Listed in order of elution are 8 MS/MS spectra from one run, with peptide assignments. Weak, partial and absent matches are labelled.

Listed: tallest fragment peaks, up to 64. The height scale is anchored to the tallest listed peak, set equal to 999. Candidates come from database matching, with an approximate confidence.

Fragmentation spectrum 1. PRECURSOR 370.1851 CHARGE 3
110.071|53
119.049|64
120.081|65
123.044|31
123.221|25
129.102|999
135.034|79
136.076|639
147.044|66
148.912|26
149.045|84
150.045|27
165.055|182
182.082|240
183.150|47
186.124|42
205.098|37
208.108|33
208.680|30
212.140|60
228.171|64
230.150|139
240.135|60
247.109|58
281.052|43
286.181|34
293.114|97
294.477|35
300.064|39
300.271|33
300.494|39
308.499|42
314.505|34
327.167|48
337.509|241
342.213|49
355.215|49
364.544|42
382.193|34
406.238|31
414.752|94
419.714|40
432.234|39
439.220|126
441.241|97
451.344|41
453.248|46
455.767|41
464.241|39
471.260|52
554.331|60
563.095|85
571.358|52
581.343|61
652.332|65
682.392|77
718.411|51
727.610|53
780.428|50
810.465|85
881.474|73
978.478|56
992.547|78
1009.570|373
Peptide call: unassigned
Part of the spectrum fits: VKTKNVKEY (3+, m/z 370.22): y1+ 182.082, b2+ 228.171, y3+ 439.220, b5+ 571.358, y5+ 652.332, y6+ 780.428, y7+ 881.474, y8+ 1009.570

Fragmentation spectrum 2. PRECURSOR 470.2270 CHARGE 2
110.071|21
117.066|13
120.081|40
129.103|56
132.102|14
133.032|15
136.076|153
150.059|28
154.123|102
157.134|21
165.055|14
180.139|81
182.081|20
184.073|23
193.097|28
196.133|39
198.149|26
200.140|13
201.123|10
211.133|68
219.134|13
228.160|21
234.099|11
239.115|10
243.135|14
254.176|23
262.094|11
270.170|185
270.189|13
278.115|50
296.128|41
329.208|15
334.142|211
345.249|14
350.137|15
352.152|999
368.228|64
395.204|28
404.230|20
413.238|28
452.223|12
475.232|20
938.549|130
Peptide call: none found

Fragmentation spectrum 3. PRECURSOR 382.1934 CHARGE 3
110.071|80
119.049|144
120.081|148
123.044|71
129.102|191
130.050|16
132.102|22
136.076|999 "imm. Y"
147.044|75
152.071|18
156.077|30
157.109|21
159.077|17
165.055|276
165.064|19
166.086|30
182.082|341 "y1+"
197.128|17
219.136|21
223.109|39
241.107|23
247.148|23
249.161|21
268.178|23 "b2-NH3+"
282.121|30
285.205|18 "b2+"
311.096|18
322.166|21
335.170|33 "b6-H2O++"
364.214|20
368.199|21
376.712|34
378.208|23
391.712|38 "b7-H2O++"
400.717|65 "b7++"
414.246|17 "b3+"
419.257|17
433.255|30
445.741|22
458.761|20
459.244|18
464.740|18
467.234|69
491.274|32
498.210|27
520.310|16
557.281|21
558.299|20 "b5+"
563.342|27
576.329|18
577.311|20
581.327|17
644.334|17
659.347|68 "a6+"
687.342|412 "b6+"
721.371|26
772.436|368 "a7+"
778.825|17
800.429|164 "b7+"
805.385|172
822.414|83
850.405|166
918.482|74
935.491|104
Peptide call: RKESGELYY, 0.95
Theoretical neutral mass: 1143.5560 Da

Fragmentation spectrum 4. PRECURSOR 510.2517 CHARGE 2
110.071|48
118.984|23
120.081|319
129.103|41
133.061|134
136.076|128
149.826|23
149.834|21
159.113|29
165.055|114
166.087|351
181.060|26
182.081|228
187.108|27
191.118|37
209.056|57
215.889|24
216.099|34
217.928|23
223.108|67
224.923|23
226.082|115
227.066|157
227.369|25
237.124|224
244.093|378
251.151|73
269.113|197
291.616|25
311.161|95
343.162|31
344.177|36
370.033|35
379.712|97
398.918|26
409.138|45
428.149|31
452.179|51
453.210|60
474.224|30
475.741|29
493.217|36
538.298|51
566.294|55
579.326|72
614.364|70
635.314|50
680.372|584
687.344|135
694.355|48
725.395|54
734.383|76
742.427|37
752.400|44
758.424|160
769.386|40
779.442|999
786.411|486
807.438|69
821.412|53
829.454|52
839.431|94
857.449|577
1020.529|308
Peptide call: no confident match

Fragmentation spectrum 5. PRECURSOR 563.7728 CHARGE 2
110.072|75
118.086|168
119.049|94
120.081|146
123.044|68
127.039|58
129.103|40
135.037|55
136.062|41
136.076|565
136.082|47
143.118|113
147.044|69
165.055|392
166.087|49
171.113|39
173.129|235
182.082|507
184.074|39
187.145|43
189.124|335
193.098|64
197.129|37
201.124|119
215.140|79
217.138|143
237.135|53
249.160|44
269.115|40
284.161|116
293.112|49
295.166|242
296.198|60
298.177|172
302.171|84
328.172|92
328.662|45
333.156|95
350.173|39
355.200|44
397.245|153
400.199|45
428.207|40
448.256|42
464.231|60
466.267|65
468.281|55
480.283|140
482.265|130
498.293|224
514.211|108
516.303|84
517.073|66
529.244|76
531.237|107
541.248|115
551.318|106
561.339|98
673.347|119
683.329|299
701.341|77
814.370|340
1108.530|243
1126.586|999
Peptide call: no peptide assigned

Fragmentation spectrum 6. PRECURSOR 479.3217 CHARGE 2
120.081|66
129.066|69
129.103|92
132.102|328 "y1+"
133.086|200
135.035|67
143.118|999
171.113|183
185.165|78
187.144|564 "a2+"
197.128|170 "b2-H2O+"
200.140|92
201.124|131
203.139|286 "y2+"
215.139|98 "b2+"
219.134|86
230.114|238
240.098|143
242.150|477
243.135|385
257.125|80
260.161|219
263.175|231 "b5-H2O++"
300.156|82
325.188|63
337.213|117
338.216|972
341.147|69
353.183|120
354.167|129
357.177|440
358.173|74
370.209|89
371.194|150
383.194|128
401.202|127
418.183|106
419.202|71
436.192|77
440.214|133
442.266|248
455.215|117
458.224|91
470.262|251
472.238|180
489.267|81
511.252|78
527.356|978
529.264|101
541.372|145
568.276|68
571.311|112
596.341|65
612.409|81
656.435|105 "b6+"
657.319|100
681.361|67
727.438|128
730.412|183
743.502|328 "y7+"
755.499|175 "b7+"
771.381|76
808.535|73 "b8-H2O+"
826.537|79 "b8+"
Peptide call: TLTKVLVAL, 0.50

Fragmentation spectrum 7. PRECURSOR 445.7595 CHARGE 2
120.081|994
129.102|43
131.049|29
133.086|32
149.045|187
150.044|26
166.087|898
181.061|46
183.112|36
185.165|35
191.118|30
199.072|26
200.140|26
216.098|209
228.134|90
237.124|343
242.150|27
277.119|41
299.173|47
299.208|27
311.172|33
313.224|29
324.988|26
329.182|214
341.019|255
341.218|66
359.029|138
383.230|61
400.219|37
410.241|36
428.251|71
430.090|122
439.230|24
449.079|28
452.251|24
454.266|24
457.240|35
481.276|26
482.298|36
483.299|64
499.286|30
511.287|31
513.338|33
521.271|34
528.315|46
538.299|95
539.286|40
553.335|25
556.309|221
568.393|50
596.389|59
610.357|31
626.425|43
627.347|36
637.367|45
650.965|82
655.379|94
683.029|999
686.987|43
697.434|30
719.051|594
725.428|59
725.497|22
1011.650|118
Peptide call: not identified

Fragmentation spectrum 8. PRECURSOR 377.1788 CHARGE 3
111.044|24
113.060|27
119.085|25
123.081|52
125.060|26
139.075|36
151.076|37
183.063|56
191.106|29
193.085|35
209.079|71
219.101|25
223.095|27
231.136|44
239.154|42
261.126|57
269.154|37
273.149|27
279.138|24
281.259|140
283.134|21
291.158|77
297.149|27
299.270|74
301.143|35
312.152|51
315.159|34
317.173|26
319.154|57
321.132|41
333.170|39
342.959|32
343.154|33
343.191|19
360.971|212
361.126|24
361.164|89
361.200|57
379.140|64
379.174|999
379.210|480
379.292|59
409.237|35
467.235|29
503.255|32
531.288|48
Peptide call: unassigned

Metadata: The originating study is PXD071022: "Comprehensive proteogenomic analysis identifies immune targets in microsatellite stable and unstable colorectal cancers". Sample from Homo sapiens. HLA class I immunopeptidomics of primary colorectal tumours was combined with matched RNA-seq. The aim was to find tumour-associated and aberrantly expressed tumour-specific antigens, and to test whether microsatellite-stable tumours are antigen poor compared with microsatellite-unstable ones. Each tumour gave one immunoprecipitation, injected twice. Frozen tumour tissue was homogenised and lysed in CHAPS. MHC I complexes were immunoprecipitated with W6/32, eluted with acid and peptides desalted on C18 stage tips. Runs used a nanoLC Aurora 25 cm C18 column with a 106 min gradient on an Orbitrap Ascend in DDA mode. Recorded for this sample: material: primary tumor tissue (colon); clinical group: colorectal adenocarcinoma; extract: HLA class I peptides (W6/32 immunoprecipitation). The samples were not digested with a protease. These spectra were measured on Orbitrap Ascend.